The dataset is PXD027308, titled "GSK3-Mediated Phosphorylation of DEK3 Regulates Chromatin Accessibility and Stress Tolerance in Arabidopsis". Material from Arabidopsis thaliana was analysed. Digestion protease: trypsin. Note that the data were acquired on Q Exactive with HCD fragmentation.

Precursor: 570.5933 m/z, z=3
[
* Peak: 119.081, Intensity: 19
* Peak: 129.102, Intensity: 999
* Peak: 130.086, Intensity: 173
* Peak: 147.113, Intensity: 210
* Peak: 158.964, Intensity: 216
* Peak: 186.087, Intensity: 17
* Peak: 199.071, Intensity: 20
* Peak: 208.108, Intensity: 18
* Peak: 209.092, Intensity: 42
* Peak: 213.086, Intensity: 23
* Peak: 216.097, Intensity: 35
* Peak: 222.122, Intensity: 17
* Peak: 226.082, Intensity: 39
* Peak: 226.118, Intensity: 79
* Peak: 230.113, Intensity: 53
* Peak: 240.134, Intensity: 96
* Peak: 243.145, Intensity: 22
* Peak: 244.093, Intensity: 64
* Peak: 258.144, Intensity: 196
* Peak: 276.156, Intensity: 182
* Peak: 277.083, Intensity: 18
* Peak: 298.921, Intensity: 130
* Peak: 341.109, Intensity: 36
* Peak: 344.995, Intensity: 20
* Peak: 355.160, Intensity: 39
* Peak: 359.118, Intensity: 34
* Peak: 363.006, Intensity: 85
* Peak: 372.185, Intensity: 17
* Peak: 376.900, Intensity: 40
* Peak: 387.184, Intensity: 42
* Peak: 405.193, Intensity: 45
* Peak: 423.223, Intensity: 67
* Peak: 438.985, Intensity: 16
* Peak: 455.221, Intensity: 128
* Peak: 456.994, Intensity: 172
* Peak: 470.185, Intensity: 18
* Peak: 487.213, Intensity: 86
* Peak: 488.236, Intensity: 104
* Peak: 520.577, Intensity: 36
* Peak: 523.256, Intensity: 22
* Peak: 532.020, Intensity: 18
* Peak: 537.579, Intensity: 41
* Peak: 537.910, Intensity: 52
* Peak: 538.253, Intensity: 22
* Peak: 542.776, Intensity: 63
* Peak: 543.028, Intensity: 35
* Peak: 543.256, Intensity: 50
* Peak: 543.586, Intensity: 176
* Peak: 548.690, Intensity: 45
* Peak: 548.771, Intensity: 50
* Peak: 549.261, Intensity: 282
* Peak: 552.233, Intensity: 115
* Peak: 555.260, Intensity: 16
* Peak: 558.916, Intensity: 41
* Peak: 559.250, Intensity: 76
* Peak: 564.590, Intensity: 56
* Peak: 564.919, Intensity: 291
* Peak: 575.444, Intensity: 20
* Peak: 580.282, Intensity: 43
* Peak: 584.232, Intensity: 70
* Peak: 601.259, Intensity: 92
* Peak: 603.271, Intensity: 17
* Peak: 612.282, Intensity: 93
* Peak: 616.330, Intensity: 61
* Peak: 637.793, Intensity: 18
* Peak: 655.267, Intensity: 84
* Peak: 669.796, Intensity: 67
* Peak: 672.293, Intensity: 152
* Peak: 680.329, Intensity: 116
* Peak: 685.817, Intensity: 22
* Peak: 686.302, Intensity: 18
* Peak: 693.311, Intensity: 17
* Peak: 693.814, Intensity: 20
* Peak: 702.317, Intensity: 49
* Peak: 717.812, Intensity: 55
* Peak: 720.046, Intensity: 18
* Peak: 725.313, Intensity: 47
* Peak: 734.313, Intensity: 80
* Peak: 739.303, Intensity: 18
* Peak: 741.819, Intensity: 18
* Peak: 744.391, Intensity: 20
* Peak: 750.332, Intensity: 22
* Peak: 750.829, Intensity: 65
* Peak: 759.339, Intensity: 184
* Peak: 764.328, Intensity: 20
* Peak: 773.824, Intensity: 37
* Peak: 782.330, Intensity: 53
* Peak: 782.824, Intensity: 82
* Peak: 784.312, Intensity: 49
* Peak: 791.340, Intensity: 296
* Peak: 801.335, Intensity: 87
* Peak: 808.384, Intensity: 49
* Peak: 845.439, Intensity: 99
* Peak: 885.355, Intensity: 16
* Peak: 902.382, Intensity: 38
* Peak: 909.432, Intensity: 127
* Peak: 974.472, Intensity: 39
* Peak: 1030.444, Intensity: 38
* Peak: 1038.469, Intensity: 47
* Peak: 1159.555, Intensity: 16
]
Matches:
- KNEDNAETQKM[+15.9949]EEK [99%]
Molecular formula: C67H112N20O30S
Explained intensity: 75%
Bonds covered: 13 of 13
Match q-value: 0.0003
Neutral mass: 1708.758 Da
Residues whose order the peaks leave open: none
Assignments: 129.102 y1-H2O, 791.340 y13++, 564.919 p-NH3+++, 549.261 p-CH4SO+++, 147.113 y1, 258.144 y2-H2O, 759.339 y13-CH4SO++, 276.156 y2, 130.086 y1-NH3, 672.293 b6, 455.221 y7++, 909.432 y7, 680.329 y5, 552.233 y4, 488.236 y4-CH4SO, 845.439 y7-CH4SO, 612.282 y10++, 601.259 b5, 801.335 b7, 487.213 b4, 655.267 b6-NH3, 782.824 y13-NH3++, 734.313 y12++, 226.118 b2-NH3, 584.232 b5-NH3, 669.796 y11++, 423.223 y7-CH4SO++, 244.093 internal NE, 616.330 y5-CH4SO, 564.590 p-H2O+++, 717.812 b12++, 230.113 internal TQ, 782.330 b13++, 784.312 b7-NH3, 702.317 y12-CH4SO++, 808.384 y6, 1038.469 y8, 725.313 y12-H2O++, 405.193 y3, 580.282 y10-CH4SO++, 387.184 y3-H2O, 226.082 internal NE-H2O, 974.472 y8-CH4SO, 355.160 b3-NH3, 1030.444 b9, 902.382 b8, 773.824 b13-NH3++, 341.109 internal NED-H2O, 216.097 internal NE-CO, 359.118 internal NED, 243.145 b2, 744.391 y6-CH4SO, 277.083 internal M[+15.9949]E, 637.793 y11-CH4SO++, 470.185 b4-NH3, 186.087 internal NA, 372.185 b3, 603.271 y10-H2O++, 1159.555 y10-CH4SO, 885.355 b8-NH3, 555.260 y9++